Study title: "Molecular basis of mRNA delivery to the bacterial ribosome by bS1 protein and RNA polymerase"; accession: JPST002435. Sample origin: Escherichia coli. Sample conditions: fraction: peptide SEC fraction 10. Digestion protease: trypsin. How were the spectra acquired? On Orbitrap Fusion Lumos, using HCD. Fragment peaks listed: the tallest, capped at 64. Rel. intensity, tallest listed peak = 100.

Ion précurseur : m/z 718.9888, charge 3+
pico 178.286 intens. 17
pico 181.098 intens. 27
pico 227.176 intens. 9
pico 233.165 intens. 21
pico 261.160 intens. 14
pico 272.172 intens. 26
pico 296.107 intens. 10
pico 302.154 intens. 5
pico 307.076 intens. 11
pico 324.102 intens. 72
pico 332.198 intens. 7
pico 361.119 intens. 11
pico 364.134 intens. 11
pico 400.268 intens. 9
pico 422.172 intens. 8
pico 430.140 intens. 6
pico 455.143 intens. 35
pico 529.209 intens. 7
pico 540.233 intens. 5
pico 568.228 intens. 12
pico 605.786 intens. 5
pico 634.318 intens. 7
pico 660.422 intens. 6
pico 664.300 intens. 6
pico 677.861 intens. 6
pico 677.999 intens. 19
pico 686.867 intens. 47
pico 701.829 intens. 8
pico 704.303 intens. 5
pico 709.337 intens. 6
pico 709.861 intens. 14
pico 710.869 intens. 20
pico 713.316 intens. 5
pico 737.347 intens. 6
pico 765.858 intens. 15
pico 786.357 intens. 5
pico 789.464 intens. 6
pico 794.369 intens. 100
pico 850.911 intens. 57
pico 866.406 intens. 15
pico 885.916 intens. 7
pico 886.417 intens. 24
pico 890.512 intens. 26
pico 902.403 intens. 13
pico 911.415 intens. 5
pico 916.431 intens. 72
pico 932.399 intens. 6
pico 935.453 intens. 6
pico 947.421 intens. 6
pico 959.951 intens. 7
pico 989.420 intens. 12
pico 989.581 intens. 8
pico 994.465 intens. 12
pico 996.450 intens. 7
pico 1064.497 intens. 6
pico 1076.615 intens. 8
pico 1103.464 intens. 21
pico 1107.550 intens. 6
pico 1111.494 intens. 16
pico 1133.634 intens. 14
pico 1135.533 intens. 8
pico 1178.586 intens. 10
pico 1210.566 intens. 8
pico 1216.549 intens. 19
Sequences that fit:
1. YC[Carbamidomethyl]MIGGASVINGHMEIC[Carbamidomethyl]DK, high, 99%
Theoretical neutral mass: 2153.9366 Da
Error: +3.7 ppm
Bonds covered: 14 of 18
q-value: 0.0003
Precursor neutral mass: 2153.945 Da
Peak labels: 296.107 is a2+, 302.154 is internal MIG, 324.102 is b2+, 422.172 is y3+, 455.143 is b3+, 540.233 is a4+, 568.228 is b4+, 664.300 is y5+, 701.829 is y12++, 713.316 is p-NH3+++, 737.347 is y13++, 765.858 is y14++, 794.369 is y15++, 850.911 is y16++, 916.431 is y17++, 932.399 is y7+, 947.421 is b17++, 989.420 is y8+, 996.450 is y18++, 1103.464 is y9+, 1216.549 is y10+